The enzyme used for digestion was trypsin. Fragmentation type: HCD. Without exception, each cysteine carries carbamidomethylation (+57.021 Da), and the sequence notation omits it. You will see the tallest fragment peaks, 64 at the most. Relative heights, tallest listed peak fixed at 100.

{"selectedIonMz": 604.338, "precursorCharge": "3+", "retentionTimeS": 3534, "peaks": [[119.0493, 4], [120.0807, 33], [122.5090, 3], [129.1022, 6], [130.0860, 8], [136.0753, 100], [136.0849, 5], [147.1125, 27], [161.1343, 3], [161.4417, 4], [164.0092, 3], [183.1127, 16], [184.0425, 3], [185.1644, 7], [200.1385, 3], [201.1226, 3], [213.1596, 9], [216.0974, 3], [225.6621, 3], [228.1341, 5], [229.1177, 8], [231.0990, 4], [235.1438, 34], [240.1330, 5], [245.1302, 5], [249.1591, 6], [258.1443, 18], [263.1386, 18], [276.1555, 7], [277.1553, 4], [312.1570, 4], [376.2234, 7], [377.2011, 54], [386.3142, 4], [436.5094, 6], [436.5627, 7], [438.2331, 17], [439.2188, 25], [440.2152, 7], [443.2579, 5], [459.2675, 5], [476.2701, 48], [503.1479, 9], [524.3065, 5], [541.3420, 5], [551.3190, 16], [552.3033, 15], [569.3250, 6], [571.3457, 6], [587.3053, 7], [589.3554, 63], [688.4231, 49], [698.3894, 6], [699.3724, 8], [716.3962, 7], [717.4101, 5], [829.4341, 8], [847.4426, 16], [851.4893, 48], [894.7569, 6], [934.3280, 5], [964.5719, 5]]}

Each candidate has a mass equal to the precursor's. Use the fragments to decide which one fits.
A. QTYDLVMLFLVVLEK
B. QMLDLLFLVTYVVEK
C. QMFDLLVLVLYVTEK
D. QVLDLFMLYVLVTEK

D. Totals of matched b and y ions: 2 for A, 2 for B, 7 for C and 12 for D.

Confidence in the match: 99%
Marked peaks:
120.0807  Imm-F
129.1022  y1-H2O
130.0860  y1-NH3
136.0753  Imm-Y
147.1125  y1
183.1127  internal VT-H2O
185.1644  internal VL-CO
200.1385  a2
201.1226  internal VT
213.1596  internal VL
228.1341  b2
229.1177  internal LD
231.0990  internal TE
235.1438  internal YV-CO
245.1302  internal ML
249.1591  internal LY-CO
258.1443  y2-H2O
263.1386  internal YV
276.1555  y2
277.1553  internal LY
376.2234  internal LYV
377.2011  y3
438.2331  b4-H2O
439.2188  b4-NH3
476.2701  y4
551.3190  b5-H2O
552.3033  b5-NH3
569.3250  b5
571.3457  y5-H2O
589.3554  y5
688.4231  y6
698.3894  b6-H2O
699.3724  b6-NH3
716.3962  b6
829.4341  b7-H2O
847.4426  b7
851.4893  y7
964.5719  y8